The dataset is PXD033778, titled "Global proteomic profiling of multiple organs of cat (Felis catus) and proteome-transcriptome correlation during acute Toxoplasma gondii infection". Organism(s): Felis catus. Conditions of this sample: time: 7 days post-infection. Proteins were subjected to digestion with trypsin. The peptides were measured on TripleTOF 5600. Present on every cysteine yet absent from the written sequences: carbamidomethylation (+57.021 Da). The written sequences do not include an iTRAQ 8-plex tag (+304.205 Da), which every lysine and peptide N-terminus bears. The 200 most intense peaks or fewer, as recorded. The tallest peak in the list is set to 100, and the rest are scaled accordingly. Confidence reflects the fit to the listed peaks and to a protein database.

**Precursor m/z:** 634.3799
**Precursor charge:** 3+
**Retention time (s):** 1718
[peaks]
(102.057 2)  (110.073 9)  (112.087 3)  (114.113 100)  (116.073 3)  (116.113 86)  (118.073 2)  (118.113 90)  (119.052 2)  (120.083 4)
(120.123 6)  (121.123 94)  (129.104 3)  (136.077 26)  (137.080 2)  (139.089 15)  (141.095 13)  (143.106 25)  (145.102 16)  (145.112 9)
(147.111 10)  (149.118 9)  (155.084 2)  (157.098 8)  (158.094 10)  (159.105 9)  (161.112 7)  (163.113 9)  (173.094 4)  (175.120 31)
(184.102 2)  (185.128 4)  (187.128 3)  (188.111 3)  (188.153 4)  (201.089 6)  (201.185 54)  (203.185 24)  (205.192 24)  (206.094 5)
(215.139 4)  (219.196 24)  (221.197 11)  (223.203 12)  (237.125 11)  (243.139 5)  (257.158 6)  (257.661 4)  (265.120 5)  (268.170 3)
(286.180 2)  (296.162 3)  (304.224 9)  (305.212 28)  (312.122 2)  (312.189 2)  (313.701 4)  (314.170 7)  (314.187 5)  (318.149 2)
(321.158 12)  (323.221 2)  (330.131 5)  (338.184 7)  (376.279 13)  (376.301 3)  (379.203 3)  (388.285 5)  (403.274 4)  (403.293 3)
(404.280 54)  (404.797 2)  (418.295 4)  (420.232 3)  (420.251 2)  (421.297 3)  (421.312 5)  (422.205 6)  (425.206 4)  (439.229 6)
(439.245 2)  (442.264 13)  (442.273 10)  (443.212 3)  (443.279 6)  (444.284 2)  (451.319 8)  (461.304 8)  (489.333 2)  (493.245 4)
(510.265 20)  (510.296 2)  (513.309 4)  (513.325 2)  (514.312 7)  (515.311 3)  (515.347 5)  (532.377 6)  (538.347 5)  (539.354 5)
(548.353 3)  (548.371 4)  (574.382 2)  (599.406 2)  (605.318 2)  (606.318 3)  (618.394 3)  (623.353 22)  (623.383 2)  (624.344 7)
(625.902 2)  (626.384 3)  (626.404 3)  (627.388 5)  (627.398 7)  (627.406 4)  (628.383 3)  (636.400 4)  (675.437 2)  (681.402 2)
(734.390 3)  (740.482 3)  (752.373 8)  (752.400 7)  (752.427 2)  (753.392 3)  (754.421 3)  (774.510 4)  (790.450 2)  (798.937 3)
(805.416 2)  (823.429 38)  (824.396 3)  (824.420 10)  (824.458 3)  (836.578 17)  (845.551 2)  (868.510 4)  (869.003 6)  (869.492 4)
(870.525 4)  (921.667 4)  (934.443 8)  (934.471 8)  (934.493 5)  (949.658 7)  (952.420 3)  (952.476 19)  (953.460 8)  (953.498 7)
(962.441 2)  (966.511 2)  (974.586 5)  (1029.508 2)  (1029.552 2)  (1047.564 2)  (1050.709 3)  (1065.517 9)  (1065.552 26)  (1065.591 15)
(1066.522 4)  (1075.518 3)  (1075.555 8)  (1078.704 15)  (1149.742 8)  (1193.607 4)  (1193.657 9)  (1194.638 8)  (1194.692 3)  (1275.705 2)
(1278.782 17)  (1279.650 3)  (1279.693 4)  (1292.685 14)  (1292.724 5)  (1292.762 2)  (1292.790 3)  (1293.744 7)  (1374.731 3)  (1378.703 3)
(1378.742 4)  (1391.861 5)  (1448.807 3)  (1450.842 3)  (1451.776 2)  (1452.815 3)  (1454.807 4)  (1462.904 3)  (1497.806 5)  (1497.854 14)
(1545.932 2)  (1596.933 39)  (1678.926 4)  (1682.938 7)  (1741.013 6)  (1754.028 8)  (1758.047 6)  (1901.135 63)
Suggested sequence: VKLEAEIATYR
Confidence: confident
Other possibilities: none in contention
Modified residues: only the fixed ones
Molecular formula: C72[13C]14H145N21[15N]2O24
Monoisotopic mass: 1900.1243 Da
Error: -3.4 ppm
Intensity explained: 44%
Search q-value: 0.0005
Measured neutral mass: 1900.118 Da
Ion assignments: imm(R-NH3) at 112.087, reporter ion at 114.113, reporter ion at 116.113, reporter ion at 118.113, reporter ion at 120.123, imm(Y) at 136.077, imm(Y) iso1 at 137.080, y1-NH3+ at 158.094, y1+ at 175.120, internal LEA-H2O at 296.162, tag ion at 305.212, internal LEA at 314.170, y2-NH3+ at 321.158, internal EAE at 330.131, y2+ at 338.184, b1+ at 404.280, y3-NH3+ at 422.205, y3+ at 439.229, internal LEAE at 443.212, y4-NH3+ at 493.245, y4+ at 510.265, y5-NH3+ at 606.318, y5+ at 623.353, prec-H2O+++ at 628.383, internal KLE at 675.437, y6-H2O+ at 734.390, y6+ at 752.400, y7-H2O+ at 805.416, y7+ at 823.429, b2+ at 836.578, a3+ at 921.667, y8-H2O+ at 934.471, b3+ at 949.658, y8+ at 952.476, a4+ at 1050.709, y9+ at 1065.552, b4+ at 1078.704, b5+ at 1149.742, b6+ at 1278.782, b7+ at 1391.861, b8+ at 1462.904, y10+ at 1497.854, b9-H2O+ at 1545.932, prec+ at 1901.135